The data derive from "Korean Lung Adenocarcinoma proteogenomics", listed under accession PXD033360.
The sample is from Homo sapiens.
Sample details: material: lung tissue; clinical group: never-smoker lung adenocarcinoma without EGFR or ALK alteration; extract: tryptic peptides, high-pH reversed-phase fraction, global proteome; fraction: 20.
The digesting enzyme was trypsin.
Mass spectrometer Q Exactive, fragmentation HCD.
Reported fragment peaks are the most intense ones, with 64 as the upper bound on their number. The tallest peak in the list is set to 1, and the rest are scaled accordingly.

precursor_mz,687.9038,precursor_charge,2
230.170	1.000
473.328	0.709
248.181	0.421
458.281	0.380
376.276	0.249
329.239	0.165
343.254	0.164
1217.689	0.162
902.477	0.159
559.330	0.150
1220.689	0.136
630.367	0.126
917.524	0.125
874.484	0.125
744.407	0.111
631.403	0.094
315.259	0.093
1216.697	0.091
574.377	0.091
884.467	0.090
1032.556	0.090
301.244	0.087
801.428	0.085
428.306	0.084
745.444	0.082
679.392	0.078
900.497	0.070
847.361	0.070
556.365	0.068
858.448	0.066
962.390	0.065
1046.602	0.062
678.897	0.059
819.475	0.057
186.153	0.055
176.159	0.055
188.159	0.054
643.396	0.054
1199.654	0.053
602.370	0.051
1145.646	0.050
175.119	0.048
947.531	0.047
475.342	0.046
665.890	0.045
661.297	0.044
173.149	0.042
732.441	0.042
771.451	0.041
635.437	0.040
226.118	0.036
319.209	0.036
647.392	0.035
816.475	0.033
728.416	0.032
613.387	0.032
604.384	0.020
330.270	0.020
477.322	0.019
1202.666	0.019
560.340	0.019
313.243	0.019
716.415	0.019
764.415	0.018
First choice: [TMT6plex]-LDTANGTPK[TMT6plex] - 0.99
Precursor error: +0.7 ppm; Intensity explained: 64%; Taxon: Homo sapiens; Order taken from the database: none
Matched peaks:
cleaved tag: 230.170
a1: 315.259
b1: 343.254
y1: 376.276
b2: 458.281
y2: 473.328
y3-H2O: 556.365
b3: 559.330
y3: 574.377
a4: 602.370
y4-H2O: 613.387
b4: 630.367
y4: 631.403
p-H2O²⁺: 678.897
p-NH3²⁺: 679.392
a5: 716.415
y5-NH3: 728.416
b5: 744.407
y5: 745.444
b6: 801.428
y6: 816.475
a7: 874.484
b7-H2O: 884.467
y7-NH3: 900.497
b7: 902.477
y7: 917.524
y8: 1032.556